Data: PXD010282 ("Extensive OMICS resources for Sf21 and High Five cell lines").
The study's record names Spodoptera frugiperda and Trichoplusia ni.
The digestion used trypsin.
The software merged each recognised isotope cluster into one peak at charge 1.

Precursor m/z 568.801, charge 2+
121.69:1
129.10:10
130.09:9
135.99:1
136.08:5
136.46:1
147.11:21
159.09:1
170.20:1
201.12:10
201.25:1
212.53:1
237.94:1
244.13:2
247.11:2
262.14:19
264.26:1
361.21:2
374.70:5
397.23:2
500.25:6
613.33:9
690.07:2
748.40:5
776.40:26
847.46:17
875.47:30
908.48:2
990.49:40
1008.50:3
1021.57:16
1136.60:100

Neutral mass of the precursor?
1135.587 Da, the result of (m/z minus 1.00728) times 2.

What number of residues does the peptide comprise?
9 residues long.

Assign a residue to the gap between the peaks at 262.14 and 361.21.
That is a gap of 99.07, so it matches valine (V) (residue mass 99.07).

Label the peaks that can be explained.
129.10 -> y1-H2O, 130.09 -> y1-NH3, 136.08 -> imm. Y, 147.11 -> y1, 201.12 -> a2, 244.13 -> y2-H2O, 262.14 -> y2, 361.21 -> y3, 397.23 -> y6++, 500.25 -> b4, 613.33 -> b5, 748.40 -> a6, 776.40 -> b6, 847.46 -> a7, 875.47 -> b7, 908.48 -> y7, 990.49 -> b8, 1021.57 -> y8, 1136.60 -> p

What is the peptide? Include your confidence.
DLDRIYVDK (0.99)

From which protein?
Apolipoprotein D (LOC113503014, A0A7E5WIS6, Trichoplusia ni), residues 157 to 165.